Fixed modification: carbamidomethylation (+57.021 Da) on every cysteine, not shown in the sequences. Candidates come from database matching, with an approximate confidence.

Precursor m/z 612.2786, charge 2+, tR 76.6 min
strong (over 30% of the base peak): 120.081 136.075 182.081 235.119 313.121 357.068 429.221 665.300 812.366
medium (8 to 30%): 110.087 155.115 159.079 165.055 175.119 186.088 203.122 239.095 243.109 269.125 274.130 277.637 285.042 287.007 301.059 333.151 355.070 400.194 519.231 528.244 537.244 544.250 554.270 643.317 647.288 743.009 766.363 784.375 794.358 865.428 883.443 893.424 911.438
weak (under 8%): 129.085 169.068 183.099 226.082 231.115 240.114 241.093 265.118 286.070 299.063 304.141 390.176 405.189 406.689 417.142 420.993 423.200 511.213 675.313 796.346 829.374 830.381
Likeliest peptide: HPSTNQFVMY
Confidence: 99%
Could also be: none in contention
PTMs: none
Chemical formula: C55H78N14O16S
Precursor mass error: -1.2 ppm
Bonds covered: 7 of 9
Measured neutral mass: 1222.543 Da
Peptide ends: one end was not made by the enzyme
Assigned peaks: 120.081 [immonium F], 136.075 [immonium Y], 182.081 [y1], 203.122 [int(VM-CO)], 231.115 [int(VM)], 235.119 [b2], 243.109 [int(NQ)], 269.125 [b5^2+], 304.141 [b3-H2O], 313.121 [y2], 333.151 [b6^2+], 390.176 [int(NQF)], 405.189 [b4-H2O], 406.689 [b7^2+], 423.200 [b4], 519.231 [b5-H2O], 528.244 [int(PSTNQ)], 537.244 [b5], 647.288 [b6-H2O], 665.300 [b6], 675.313 [int(PSTNQF)], 784.375 [a7], 794.358 [b7-H2O], 812.366 [b7], 883.443 [a8], 893.424 [b8-H2O], 911.438 [b8]

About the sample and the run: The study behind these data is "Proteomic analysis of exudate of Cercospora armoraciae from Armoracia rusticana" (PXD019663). The sample is from Cercospora armoraciae. Sample details: material: hyphal exudate droplets; medium: potato dextrose agar; time: 20 days growth. Peptides were produced with trypsin as the protease. Measurements were performed with Orbitrap Fusion Lumos as the instrument.